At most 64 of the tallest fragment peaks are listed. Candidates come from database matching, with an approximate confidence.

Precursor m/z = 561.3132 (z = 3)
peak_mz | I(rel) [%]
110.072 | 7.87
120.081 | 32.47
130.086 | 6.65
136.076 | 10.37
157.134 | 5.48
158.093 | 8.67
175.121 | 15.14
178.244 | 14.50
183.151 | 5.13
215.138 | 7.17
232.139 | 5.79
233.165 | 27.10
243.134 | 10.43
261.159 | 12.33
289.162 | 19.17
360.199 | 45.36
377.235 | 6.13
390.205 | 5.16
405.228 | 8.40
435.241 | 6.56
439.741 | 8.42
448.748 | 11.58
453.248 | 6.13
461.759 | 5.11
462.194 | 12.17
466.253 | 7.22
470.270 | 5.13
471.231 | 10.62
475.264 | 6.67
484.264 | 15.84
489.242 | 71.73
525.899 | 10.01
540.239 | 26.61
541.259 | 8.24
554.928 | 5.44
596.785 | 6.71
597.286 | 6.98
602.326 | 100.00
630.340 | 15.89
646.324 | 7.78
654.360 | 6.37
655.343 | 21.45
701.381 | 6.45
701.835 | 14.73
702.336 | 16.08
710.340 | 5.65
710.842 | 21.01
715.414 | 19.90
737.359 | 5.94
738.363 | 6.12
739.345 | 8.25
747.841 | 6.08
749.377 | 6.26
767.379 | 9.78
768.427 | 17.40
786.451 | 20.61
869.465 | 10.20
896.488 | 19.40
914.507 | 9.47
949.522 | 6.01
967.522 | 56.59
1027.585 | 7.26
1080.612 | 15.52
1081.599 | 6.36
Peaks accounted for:
m/z 175.121: y1
m/z 232.139: y2
m/z 289.162: y3
m/z 360.199: y4
m/z 489.242: y5
m/z 602.326: y6
m/z 715.414: y7
m/z 786.451: y8
m/z 914.507: y9
m/z 1027.585: y10
m/z 655.343: b6
m/z 768.427: b7
m/z 896.488: b8
m/z 448.748: b8²⁺
m/z 967.522: b9
m/z 484.264: b9²⁺
m/z 1080.612: b10
m/z 158.093: y1-NH3
m/z 471.231: y5-H2O
m/z 439.741: b8-H2O²⁺
m/z 949.522: b9-H2O
m/z 475.264: b9-H2O²⁺
m/z 215.138: internal LE-CO
m/z 243.134: internal LE
m/z 453.248: internal TTHL
m/z 110.072: H immonium
Candidates, best first:
#1 TTTTHLIQAILEAGGR | 0.99
Monoisotopic mass: 1680.9159 Da
Mass error: +1.1 ppm
Intensity explained: 58%
Cleavages seen: 10 of 15
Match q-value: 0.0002
Order not shown by the fragments: T1-L6

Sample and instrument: Sample: Moorella thermoacetica ATCC 39073. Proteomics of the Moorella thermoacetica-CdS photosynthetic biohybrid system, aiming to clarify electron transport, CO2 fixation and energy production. Sample details: strain: ATCC 39073. The sample was digested using trypsin. The measurements used Orbitrap Fusion Lumos as the mass spectrometer and HCD for fragmentation.